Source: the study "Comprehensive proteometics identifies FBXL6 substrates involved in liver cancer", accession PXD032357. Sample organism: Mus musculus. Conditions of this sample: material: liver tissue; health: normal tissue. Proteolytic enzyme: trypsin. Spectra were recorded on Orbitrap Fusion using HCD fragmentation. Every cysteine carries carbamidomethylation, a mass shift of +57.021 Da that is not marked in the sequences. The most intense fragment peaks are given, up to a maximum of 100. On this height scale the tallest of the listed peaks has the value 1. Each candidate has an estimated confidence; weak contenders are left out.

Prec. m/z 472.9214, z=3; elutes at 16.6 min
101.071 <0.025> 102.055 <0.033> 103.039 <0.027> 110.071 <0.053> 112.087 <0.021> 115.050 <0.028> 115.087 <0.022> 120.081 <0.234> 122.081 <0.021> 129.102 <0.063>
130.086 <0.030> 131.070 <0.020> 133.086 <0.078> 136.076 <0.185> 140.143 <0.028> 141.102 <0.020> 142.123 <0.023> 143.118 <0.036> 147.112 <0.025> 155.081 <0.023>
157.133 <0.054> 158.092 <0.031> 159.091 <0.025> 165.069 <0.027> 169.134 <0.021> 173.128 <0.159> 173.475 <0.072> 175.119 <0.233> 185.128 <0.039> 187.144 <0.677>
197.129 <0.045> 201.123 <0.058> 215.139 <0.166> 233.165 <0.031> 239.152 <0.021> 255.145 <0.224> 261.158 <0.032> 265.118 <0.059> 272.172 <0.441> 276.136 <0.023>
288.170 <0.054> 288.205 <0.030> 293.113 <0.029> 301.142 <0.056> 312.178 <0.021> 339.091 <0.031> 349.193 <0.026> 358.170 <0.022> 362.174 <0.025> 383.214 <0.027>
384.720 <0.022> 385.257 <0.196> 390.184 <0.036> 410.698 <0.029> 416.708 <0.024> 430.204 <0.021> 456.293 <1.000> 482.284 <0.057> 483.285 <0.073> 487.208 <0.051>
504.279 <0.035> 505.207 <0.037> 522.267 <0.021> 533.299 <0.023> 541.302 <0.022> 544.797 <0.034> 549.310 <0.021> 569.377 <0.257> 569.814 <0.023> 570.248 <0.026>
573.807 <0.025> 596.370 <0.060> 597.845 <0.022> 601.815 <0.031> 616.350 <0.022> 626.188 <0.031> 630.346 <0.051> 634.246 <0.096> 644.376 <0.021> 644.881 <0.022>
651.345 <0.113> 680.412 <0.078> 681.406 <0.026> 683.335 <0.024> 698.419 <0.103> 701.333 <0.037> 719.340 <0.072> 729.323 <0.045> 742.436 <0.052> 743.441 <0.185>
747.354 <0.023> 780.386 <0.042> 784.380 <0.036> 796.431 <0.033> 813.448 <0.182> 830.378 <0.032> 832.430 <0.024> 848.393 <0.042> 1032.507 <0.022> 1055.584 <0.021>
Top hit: TIM[Oxidation]K[GG]DEIAIPR
Probability correct: 0.99
Mods: oxidation on M3 and a diglycine remnant of ubiquitin on K4; Elemental formula: C60H105N17O20S; Calculated mass: 1415.7442 Da; Intensity explained: 58%; Bonds covered: 9 of 10; Protein's organism: Mus musculus; Neutral mass: 1415.742 Da; Order taken from the database: T1-I2
Assigned peaks: 102.055 [Imm-E] | 112.087 [Imm-R-NH3] | 157.133 [int(IA-CO)] | 158.092 [y1-NH3+] | 175.119 [y1+] | 185.128 [int(IA)] | 187.144 [a2+] | 197.129 [b2-H2O+] | 215.139 [b2+] | 255.145 [y2-NH3+] | 272.172 [y2+] | 358.170 [int(K[GG]D)] | 362.174 [b3+] | 385.257 [y3+] | 456.293 [y4+] | 505.207 [int(M[Oxidation]K[GG]D)] | 569.377 [y5+] | 569.814 [y9-CH4SO++] | 601.815 [y9++] | 634.246 [int(M[Oxidation]K[GG]DE)] | 680.412 [y6-H2O+] | 698.419 [y6+] | 701.333 [b5-H2O+] | 719.340 [b5+] | 784.380 [b6-CH4SO+] | 813.448 [y7+] | 830.378 [b6-H2O+] | 1032.507 [b8+] | 1055.584 [y8+]